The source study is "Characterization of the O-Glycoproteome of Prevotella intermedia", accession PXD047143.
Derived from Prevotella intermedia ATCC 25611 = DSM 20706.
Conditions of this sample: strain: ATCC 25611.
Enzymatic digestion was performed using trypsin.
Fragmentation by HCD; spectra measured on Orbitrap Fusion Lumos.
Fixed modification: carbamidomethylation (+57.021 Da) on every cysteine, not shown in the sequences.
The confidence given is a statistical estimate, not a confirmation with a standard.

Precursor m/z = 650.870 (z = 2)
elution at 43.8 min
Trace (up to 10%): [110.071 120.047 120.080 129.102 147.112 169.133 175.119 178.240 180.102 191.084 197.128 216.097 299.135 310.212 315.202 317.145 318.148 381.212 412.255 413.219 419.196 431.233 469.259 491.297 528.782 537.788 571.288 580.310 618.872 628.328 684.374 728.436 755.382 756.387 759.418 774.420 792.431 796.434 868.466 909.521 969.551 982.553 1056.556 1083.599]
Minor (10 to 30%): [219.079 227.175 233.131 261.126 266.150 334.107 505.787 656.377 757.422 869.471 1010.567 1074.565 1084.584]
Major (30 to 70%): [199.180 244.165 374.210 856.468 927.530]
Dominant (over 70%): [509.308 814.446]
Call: LLM[Oxidation]LGTFPPAPK (prob. 99%)
Modified residues: oxidation on M3
Calculated mass: 1299.7261 Da
Backbone bonds with an ion: 10 of 11
What each peak is: 120.08: Imm-F, 129.10: y1-H2O, 147.11: y1, 199.18: a2, 227.18: b2, 233.13: internal LM[Oxidation]-CO, 244.17: y2, 261.13: internal LM[Oxidation], 266.15: internal PPA, 310.21: b3-CH4SO, 315.20: y3, 318.15: internal M[Oxidation]LG, 374.21: b3, 412.26: y4, 413.22: internal FPPA, 419.20: internal M[Oxidation]LGT, 431.23: internal LM[Oxidation]LG, 505.79: y10-CH4SO 2+, 509.31: y5, 528.78: y10-H2O 2+, 537.79: y10 2+, 618.87: p-CH4SO 2+, 656.38: y6, 728.44: b7-CH4SO, 757.42: y7, 774.42: b7-H2O, 792.43: b7, 796.43: y8-H2O, 814.45: y8, 909.52: y9-H2O, 927.53: y9, 1010.57: y10-CH4SO, 1056.56: y10-H2O, 1074.57: y10
Probably co-isolated: TNTILQSAFFR (2+), giving 175.12: y1, 216.10: b2, 317.15: b3, 469.26: y3, 755.38: y6, 868.47: y7